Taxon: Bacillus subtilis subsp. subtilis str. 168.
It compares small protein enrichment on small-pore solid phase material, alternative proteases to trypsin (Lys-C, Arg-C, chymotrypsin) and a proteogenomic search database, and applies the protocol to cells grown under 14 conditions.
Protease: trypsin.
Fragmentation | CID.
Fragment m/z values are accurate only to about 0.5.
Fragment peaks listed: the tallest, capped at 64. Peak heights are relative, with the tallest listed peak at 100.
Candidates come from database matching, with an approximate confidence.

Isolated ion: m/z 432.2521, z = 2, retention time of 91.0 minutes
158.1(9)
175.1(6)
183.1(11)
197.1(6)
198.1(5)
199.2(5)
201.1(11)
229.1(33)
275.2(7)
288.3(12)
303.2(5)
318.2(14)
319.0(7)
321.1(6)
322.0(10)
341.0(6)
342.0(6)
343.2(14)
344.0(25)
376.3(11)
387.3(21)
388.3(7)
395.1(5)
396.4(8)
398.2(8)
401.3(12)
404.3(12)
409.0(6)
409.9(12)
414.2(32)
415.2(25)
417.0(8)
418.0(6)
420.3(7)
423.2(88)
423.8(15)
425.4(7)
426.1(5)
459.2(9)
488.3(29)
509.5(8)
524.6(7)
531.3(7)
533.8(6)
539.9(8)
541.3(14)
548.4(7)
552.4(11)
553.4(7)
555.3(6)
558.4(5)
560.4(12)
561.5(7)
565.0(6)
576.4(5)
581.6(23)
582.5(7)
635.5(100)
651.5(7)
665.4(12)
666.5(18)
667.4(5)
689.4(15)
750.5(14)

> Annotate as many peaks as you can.
158.1 y1-NH3 | 175.1 y1 | 201.1 a2 | 229.1 b2 | 288.3 y2 | 318.2 y5(2+) | 376.3 b3 | 387.3 y3 | 388.3 y3 isotope | 423.2 p-H2O(2+) | 459.2 b4-H2O | 488.3 y4 | 558.4 b5-H2O | 576.4 b5 | 635.5 y5 | 689.4 b6 | 750.5 y6

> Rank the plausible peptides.
LDFTVLR
Est. probability: 98%

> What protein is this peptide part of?
Lipoteichoic acid synthase-like YqgS (yqgS, P54496), residues 554 to 560 (other genes whose proteins hold it: 1).

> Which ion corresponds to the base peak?
That peak, m/z 635.5, is y5: the last 5 residues (FTVLR), charge 1+.

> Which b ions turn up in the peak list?
b2, b3, b5 and b6.